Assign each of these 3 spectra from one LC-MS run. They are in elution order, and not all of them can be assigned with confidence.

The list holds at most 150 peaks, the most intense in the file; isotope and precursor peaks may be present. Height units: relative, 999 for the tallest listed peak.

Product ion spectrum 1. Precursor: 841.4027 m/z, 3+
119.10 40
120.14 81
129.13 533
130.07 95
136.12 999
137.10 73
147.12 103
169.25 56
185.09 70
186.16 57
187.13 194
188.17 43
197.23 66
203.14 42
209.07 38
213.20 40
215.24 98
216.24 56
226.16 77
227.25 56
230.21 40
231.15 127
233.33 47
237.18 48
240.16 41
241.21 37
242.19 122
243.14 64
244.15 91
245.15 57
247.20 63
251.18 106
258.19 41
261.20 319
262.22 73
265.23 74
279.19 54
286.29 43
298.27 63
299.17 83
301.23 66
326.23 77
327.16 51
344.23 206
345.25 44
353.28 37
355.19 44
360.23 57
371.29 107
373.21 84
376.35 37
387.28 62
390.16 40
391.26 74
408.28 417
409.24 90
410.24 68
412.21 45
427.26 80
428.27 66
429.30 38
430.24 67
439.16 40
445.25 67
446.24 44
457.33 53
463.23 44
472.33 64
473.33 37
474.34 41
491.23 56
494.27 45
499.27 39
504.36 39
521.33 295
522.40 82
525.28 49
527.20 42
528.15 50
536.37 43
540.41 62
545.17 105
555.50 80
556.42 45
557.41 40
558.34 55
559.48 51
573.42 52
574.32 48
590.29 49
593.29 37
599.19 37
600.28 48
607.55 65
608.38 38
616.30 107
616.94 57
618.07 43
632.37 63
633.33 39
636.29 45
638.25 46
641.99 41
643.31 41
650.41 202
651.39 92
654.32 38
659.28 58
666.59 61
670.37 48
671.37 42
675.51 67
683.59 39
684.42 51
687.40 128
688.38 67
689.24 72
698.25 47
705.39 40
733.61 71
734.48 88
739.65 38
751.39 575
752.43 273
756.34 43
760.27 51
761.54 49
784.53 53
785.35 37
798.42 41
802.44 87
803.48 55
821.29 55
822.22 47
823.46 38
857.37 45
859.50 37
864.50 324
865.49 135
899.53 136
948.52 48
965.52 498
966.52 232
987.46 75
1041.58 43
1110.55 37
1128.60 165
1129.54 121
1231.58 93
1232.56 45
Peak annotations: 147.12 y1 +K, 261.20 y2 +N, 408.28 y3 +F, 521.33 y4 +L, 650.41 y5 +E, 751.39 y6 +T, 864.50 y7 +I, 965.52 y8 +T, 1128.60 y9 +Y, 242.19 b2 +LK, 371.29 b3 +E, 472.33 b4 +T, 573.42 b5 +T, 687.40 b6 +N, 344.23 b6++, 802.44 b7 +N(+0.98), 859.50 b8 +G, 987.46 b9 +Q, 1231.58 b11 +ED, 616.30 b11++, 129.13 y1-H2O, 244.15 y2-NH3, 632.37 y5-H2O, 734.48 y6-NH3, 353.28 b3-H2O, 120.14 imm F, 136.12 imm Y, 409.24 y3 isotope, 522.40 y4 isotope, 651.39 y5 isotope, 688.38 b6 isotope, 752.43 y6 isotope, 803.48 b7 isotope, 865.49 y7 isotope, 966.52 y8 isotope, 1129.54 y9 isotope, 1232.56 b11 isotope
Proposed peptide: LKETTNN(+0.98)GQEDYYTITELFNK (very likely); else LKETTN(+0.98)NGQEDYYTITELFNK (long shot)

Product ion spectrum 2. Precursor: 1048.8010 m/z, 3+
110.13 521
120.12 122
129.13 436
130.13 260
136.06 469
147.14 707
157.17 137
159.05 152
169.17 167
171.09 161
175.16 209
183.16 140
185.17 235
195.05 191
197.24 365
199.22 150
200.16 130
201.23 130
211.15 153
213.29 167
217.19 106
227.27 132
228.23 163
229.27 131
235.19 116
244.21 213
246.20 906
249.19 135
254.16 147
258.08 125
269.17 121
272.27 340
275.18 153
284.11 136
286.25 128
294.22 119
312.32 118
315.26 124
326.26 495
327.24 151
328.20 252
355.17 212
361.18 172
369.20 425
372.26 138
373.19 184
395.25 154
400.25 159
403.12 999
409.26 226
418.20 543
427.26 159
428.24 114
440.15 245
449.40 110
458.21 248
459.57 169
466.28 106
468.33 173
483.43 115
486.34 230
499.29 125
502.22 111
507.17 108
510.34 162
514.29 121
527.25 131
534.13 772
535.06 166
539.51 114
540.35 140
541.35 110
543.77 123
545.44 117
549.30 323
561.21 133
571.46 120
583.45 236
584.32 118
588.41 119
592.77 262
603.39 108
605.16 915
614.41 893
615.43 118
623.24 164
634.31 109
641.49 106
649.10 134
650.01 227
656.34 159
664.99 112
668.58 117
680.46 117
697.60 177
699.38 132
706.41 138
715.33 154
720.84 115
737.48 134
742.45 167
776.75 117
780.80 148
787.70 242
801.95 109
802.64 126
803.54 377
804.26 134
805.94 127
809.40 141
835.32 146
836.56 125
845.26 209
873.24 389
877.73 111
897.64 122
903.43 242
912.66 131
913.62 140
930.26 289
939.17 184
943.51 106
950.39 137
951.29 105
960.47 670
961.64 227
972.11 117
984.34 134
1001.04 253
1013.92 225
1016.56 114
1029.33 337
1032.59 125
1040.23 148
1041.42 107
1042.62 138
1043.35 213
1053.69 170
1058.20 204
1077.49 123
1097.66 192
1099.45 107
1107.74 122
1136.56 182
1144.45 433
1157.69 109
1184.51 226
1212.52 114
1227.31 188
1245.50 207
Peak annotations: 147.14 y1 +K, 246.20 y2 +V, 361.18 y3 +D, 418.20 y4 +G, 614.41 y6 +PV, 715.33 y7 +T, 903.43 y9 +TS, 960.47 y10 +G, 549.30 y11++ +H, 1184.51 y12 +S, 1001.04 y19++, 1136.56 y22++ +GVD, 403.12 b3 +C(+39.99)MQ, 534.13 b4 +M, 605.16 b5 +A, 873.24 b7 +MH, 930.26 b8 +G, 1029.33 b9 +V, 1144.45 b10 +D, 1245.50 b11 +T, 129.13 y1-H2O, 499.29 y5-H2O, 110.13 imm H, 136.06 imm Y, 535.06 b4 isotope, 615.43 y6 isotope, 961.64 y10 isotope
Proposed peptide: C(+39.99)MQMAMHGVDTPIDYLNSHGTSTPVGDVK (likely)

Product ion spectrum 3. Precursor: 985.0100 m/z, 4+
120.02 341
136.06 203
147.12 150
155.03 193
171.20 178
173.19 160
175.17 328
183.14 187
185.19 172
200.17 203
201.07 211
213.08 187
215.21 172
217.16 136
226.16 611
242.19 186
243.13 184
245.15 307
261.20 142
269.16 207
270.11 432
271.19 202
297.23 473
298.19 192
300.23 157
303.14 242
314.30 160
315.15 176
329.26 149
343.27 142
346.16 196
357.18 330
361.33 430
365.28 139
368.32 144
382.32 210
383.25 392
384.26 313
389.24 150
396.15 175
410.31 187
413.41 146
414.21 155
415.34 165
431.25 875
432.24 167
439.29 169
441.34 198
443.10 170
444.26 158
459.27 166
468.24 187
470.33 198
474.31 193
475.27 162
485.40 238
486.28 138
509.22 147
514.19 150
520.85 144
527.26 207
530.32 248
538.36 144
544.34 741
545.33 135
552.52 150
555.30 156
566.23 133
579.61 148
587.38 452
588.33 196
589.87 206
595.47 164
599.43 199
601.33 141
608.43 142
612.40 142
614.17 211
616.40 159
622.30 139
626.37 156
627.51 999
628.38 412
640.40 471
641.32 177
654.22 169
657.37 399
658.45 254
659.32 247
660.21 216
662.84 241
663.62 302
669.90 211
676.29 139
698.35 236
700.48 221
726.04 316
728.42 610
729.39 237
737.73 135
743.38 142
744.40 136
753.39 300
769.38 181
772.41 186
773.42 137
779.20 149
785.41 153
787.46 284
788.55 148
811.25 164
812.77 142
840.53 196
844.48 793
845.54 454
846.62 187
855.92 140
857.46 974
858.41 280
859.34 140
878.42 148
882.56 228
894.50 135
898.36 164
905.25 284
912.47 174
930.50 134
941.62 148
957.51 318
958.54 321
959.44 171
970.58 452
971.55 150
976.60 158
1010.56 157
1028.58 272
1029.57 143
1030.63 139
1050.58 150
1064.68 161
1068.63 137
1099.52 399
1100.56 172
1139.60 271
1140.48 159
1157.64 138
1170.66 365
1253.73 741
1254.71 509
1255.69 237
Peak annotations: 175.17 y1 +R, 361.33 y3 +SV, 474.31 y4 +L, 587.38 y5 +L, 700.48 y6 +L, 787.46 y7 +S, 844.48 y8 +G, 957.51 y9 +L, 1028.58 y10 +A, 1099.52 y11 +A, 1253.73 y13 +PG, 627.51 y13++, 772.41 b6, 930.50 b8 +SA, 120.02 imm F, 136.06 imm Y, 588.33 y5 isotope, 788.55 y7 isotope, 845.54 y8 isotope, 1029.57 y10 isotope, 1100.56 y11 isotope, 1254.71 y13 isotope
Proposed peptide: (+43.01)-LNLFQLSAHPGIVQEGYDETDEIAPGAALGSLLLSVR (long shot)

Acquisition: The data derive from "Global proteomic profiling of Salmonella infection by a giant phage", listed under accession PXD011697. Source species: Salmonella phage SPN3US. Recorded for this sample: material: cells; medium: M9CA medium with glucose. Proteins were cut into peptides with trypsin. Mass spectrometer: Orbitrap Fusion Lumos. MS2 resolution: low (0.5 m/z tolerance).